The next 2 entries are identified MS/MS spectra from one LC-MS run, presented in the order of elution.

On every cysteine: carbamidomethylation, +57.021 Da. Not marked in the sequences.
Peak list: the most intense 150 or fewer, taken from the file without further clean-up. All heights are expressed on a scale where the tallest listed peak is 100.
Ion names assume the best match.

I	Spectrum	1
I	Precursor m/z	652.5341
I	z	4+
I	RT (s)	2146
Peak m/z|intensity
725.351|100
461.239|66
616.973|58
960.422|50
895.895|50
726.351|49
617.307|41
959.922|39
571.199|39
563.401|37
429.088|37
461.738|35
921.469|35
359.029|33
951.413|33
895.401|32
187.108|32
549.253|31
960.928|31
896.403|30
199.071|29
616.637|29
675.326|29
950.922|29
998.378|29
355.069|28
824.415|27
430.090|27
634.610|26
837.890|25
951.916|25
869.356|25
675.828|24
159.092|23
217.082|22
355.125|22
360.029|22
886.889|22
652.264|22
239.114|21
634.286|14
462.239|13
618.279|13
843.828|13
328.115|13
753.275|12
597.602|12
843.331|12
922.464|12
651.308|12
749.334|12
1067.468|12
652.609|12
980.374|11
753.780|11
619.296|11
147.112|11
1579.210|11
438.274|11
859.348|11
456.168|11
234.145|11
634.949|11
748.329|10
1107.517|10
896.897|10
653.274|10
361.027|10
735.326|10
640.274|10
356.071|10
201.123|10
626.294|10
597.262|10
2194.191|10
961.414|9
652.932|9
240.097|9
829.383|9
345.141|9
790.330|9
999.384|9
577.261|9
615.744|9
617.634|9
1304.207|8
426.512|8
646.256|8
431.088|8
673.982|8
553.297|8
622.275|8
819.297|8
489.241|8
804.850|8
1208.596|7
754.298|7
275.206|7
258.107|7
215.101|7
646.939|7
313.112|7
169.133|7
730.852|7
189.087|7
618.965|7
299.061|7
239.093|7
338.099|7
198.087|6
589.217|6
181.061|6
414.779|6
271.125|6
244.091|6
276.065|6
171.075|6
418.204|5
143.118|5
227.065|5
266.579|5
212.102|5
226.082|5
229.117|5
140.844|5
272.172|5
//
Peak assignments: y(1) +K at 147.112; y(2) +K at 275.206; y(3) +Y at 438.274; y(4) +D at 553.297; y(6) +GD at 725.351; y(7) +V at 824.415; y(8) +P at 921.469; y(8)++ at 461.239; y(10) +GE at 1107.517; y(11) +T at 1208.596; y(15)++ at 837.890; y(16)++ +D at 895.401; y(16)+++ at 597.262; y(17)++ +E at 959.922; y(17)+++ at 640.274; b(2) +ES at 217.082; b(5) +EQD at 589.217; b(15)++ at 843.331; y(15)-NH3++ at 829.383; y(16)-NH3++ at 886.889; y(17)-H2O++ at 950.922; b(2)-H2O at 199.071; b(3)-H2O at 328.115; b(4)-H2O at 456.168; b(5)-H2O at 571.199; a(2) at 189.087; internal SEQ at 345.141; y(8)++ iso1 at 461.738; y(8)++ iso2 at 462.239; y(16)+++ iso1 at 597.602; y(6) iso1 at 726.351; b(15)++ iso1 at 843.828; y(16)++ iso1 at 895.895; y(16)++ iso2 at 896.403; y(16)++ iso3 at 896.897; y(8) iso1 at 922.464; y(17)++ iso1 at 960.422; y(17)++ iso2 at 960.928
Interpretation: ESEQDVEDSQNHTGEPVGDDYKK at M+1 (prob. 90%)

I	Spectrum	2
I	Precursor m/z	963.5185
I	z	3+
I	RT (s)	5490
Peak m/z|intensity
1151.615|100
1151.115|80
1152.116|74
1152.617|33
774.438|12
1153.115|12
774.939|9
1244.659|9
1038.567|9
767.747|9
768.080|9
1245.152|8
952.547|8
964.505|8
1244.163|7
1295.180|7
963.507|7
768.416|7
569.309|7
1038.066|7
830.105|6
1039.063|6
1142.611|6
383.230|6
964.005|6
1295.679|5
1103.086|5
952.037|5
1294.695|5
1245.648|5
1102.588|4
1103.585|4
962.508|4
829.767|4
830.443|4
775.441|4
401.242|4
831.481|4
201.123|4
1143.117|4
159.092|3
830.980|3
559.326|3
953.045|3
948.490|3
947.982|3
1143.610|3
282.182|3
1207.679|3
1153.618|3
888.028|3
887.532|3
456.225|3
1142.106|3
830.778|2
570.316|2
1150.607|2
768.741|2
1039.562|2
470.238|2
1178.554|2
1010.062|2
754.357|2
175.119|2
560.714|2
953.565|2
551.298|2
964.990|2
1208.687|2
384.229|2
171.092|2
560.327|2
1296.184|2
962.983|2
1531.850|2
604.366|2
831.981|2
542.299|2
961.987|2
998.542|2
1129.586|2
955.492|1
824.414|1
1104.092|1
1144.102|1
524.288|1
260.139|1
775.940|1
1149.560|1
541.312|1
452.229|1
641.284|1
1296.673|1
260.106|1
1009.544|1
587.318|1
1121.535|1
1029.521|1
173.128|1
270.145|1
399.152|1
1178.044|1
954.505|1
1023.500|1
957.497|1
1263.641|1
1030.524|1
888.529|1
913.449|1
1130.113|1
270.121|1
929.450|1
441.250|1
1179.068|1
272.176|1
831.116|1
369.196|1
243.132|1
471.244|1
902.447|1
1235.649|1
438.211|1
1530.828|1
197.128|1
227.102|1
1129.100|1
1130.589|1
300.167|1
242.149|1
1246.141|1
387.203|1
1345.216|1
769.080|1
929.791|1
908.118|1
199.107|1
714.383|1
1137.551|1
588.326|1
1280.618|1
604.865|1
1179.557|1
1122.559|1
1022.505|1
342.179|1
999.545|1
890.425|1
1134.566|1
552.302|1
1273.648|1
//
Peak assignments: y(1) +R at 175.119; y(10) at 952.547; y(12)++ +VR at 604.366; y(15)++ +PNE at 774.438; y(16)++ +L at 830.980; y(17)++ +L at 887.532; y(18)++ +E at 952.037; y(19)++ +D at 1009.544; y(20)++ +G at 1038.066; y(21)++ +E at 1102.588; y(22)++ +P at 1151.115; y(23)++ +W at 1244.163; y(24)++ +T at 1294.695; b(2) +LS at 201.123; b(4) +VT at 401.242; b(5) +W at 587.318; y(15)-NH3 at 1530.828; y(22)-H2O++ at 1142.106; y(22)-NH3++ at 1142.611; y(23)-NH3++ at 1235.649; b(3)-H2O at 282.182; b(4)-H2O at 383.230; b(5)-H2O at 569.309; b(21)-H2O++ at 1122.559; a(2) at 173.128; a(5) at 559.326; prec-NH3+++ at 957.497; internal TP at 199.107; internal PE at 227.102; internal IGA at 242.149; internal EL at 243.132; internal VTW at 387.203; internal PEGD at 399.152; internal DELL at 471.244; imm(W) at 159.092; a(5) iso1 at 560.327; b(5)-H2O iso1 at 570.316; b(5) iso1 at 588.326; y(12)++ iso1 at 604.865; y(15)++ iso1 at 774.939; y(15)++ iso2 at 775.441; y(15)++ iso3 at 775.940; y(16)++ iso1 at 831.481; y(16)++ iso2 at 831.981; y(17)++ iso1 at 888.028; y(17)++ iso2 at 888.529; y(20)++ iso1 at 1038.567; y(20)++ iso2 at 1039.063; y(20)++ iso3 at 1039.562; y(21)++ iso1 at 1103.086; y(21)++ iso2 at 1103.585; y(21)++ iso3 at 1104.092; y(22)-NH3++ iso1 at 1143.117; y(22)-NH3++ iso2 at 1143.610; y(22)-NH3++ iso3 at 1144.102; y(22)++ iso1 at 1151.615; y(22)++ iso2 at 1152.116; y(22)++ iso3 at 1152.617; y(23)++ iso1 at 1244.659; y(23)++ iso2 at 1245.152; y(23)++ iso3 at 1245.648
Interpretation: LSVTWPEGDELLPNEVRPAGTPIGALR at M+1 (prob. 90%)

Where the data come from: Organism of origin: Homo sapiens. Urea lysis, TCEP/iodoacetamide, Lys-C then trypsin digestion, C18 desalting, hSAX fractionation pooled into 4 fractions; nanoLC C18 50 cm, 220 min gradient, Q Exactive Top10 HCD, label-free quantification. Sample details: strain: NB4; material: cells; medium: RPMI-1640; method: label-free nanoLC-MS/MS, Q Exactive, Top10 HCD. Enzyme: trypsin. The data were collected using HCD fragmentation.